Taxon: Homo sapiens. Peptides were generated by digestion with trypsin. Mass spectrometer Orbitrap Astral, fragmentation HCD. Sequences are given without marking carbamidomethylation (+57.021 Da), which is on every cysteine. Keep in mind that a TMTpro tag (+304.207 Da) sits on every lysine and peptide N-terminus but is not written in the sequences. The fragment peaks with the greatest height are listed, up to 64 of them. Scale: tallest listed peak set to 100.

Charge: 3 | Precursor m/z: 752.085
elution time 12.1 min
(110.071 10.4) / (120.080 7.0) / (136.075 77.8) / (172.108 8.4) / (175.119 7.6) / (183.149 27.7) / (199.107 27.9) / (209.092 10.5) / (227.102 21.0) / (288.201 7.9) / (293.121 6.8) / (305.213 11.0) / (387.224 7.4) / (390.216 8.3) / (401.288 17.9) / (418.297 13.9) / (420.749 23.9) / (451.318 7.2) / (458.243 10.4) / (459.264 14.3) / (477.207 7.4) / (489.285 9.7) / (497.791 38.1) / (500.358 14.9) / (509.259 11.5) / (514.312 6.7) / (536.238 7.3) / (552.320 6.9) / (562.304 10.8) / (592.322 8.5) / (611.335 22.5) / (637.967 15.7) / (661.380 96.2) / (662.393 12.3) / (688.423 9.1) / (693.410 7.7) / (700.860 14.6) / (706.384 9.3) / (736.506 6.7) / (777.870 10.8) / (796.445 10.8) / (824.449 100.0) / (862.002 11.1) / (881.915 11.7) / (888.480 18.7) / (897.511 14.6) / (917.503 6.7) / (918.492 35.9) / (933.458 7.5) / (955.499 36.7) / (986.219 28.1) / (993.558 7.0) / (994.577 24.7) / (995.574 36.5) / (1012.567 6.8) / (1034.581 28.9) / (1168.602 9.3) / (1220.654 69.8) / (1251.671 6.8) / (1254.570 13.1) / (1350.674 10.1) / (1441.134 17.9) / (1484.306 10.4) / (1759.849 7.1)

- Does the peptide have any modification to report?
  Modifications to report: none.

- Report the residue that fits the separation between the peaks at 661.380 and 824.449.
  gap=163.069; residue=tyrosine (Y); residue mass=163.063

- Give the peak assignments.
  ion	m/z
Imm-Y	136.08
y1+	175.12
int PE-CO	199.11
int PE-H2O	209.09
int PE	227.10
y2+	288.20
whole tag	305.21
y3+	401.29
b1+	418.30
y7++	420.75
y9++	497.79
y4+	500.36
y10++	562.30
b3+	661.38
a4+	796.45
b4+	824.45
y8+	897.51
y9+	994.58
b6+	1034.58
y11+	1220.65

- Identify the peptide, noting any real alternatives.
  LENYPIPEPGPNEVLLR
Confidence in the match: 99%
Next best: n/a

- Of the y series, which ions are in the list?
  y1, y2, y3, y4, y7, y8, y9, y10 and y11.

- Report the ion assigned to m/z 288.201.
  m/z 288.201 is identified as y2+, representing the last 2 residues (LR), charge 1+.

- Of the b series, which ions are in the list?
  b1, b3, b4 and b6.